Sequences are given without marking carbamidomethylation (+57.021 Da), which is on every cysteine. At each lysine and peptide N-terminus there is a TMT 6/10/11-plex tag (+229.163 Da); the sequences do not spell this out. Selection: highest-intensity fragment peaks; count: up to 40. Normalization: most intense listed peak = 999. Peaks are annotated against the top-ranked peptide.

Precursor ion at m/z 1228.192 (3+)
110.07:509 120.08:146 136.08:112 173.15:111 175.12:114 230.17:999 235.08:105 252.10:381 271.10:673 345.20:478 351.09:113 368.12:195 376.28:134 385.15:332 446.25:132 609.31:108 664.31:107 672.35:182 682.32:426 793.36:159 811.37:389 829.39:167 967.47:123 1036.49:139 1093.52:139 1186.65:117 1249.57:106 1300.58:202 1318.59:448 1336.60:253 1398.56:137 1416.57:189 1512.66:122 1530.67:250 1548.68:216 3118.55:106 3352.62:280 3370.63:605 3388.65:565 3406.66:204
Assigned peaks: 110.07 is Imm-H; 120.08 is Imm-F; 136.08 is Imm-Y; 230.17 is whole tag; 271.10 is y2; 345.20 is b1; 368.12 is y3-NH3; 385.15 is y3; 446.25 is b2; 609.31 is b3; 664.31 is y6-H2O; 682.32 is y6; 793.36 is b5-H2O; 811.37 is b5; 829.39 is y7; 967.47 is b6; 1036.49 is b7-H3PO4; 1093.52 is b8-H3PO4; 1186.65 is y8
Best hit: DTYSDRS[+79.9663]GSSS[+79.9663]PDS[+79.9663]EITELKFPSINHD (confidence 10%); DTYSDRS[+79.9663]GSS[+79.9663]S[+79.9663]PDSEITELKFPSINHD (confidence 10%); DTYSDRS[+79.9663]GS[+79.9663]SS[+79.9663]PDSEITELKFPSINHD (confidence 10%); DTYSDRS[+79.9663]GS[+79.9663]S[+79.9663]SPDSEITELKFPSINHD (confidence 5%)
Observed mass: 3681.554 Da

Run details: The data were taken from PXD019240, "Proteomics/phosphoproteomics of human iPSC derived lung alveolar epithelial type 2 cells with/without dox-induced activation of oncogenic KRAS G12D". The analysed material came from Homo sapiens. Conditions of this sample: strain: iPSC line with NKX2-1 GFP and SFTPC tdTomato reporters; material: iPSC-derived alveolar epithelial type 2 cells; genotype: doxycycline-inducible KRAS G12D in AAVS1; extract: phosphopeptide enrichment; tmt mix: doxycycline vs vehicle. Proteolysis was carried out with trypsin. What were the spectra measured on? Q Exactive HF-X. These are deconvoluted peaks, so an ion of higher charge, the precursor included, can appear at its 1+ m/z.